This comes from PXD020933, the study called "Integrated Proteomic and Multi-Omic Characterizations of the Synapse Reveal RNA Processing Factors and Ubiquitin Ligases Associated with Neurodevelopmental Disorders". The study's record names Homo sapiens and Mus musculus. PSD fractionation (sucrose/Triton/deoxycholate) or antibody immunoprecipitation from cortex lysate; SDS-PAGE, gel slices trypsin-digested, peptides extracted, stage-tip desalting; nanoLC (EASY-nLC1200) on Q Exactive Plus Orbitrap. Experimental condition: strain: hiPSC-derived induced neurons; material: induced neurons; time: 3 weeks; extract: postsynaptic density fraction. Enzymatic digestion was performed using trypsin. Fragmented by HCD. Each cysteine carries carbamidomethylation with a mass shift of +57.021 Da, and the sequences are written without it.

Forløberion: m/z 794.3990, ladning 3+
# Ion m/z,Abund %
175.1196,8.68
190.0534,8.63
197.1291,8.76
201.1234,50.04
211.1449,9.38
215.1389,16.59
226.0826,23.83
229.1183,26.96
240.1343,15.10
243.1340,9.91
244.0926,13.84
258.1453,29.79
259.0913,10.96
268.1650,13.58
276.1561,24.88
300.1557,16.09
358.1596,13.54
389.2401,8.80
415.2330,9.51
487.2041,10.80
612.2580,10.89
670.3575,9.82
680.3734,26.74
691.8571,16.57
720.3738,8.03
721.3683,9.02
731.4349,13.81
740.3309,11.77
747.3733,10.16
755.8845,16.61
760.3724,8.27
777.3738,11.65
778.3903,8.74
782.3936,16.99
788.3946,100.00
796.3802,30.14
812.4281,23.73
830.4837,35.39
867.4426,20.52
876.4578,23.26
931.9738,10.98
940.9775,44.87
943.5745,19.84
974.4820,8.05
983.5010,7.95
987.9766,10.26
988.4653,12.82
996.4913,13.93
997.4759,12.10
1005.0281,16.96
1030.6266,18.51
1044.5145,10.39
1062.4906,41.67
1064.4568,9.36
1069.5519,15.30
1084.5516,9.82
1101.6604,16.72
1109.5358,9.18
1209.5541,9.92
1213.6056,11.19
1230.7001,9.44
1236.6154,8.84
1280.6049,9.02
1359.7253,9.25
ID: (+42.01)-SNEKEQLQGLNDRFAGYIEK
Chance of being right: 0.90
Mods: acetylation on the N-terminus
Mass error: +3.9 ppm
Intensity explained: 43%
Backbone bonds with an ion: 9 of 19
Ions assigned:
215.1389 → internal IE-CO
226.0826 → b2-H2O
243.1340 → internal IE
244.0926 → b2
258.1453 → y2-H2O
276.1561 → y2
389.2401 → y3
612.2580 → b5-H2O
670.3575 → y17 3+
691.8571 → y12 2+
747.3733 → y13-NH3 2+
755.8845 → y13 2+
788.3946 → parent-H2O 3+
812.4281 → y14 2+
876.4578 → y15 2+
931.9738 → y16-H2O 2+
940.9775 → y16 2+
987.9766 → b17-H2O 2+
988.4653 → b17-NH3 2+
1005.0281 → y17 2+
1044.5145 → b18-H2O 2+
1069.5519 → y18 2+
1109.5358 → b19-NH3 2+